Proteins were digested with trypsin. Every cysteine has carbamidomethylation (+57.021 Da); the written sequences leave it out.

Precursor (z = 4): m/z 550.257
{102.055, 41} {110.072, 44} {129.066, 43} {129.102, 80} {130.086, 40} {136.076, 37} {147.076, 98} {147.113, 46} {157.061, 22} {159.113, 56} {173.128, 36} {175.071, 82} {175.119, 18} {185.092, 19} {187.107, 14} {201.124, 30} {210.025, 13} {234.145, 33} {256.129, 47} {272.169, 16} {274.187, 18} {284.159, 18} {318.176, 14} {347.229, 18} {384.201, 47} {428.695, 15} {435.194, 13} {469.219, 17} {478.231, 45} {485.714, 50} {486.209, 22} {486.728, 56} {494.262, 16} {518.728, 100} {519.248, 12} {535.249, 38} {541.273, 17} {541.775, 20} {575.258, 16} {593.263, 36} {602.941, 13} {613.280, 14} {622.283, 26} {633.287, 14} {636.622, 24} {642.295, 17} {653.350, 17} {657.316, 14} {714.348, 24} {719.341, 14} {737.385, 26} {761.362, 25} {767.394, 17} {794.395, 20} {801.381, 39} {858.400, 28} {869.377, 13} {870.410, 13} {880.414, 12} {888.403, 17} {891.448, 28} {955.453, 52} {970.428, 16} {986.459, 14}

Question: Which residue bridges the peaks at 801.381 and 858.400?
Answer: That is a gap of 57.019, so it matches glycine (G) (residue mass 57.021).

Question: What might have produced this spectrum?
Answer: SSVTTAGHHHNNPGSGYM(+15.99)LSK
How sure: 99%

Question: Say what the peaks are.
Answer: y1 (147.113), y2 (234.145), y3 (347.229), y4 (494.262), y6 (714.348), y7 (801.381), y8 (858.400), y9 (955.453), y9++ (478.231), y10++ (535.249), y18+++ (642.295), b2 (175.071), b12++ (622.283), y1-H2O (129.102), y1-NH3 (130.086), y7-CH4SO (737.385), b2-H2O (157.061), b3-H2O (256.129), b12-H2O++ (613.280), a2 (147.076), internal AG (129.066), internal SV-CO (159.113), internal VT-CO (173.128), internal SV (187.107), internal VT (201.124), imm H (110.072), imm Y (136.076)

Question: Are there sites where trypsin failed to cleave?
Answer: No.

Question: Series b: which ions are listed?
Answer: b2 and b12.

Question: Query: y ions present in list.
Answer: y1, y2, y3, y4, y6, y7, y8, y9, y10 and y18.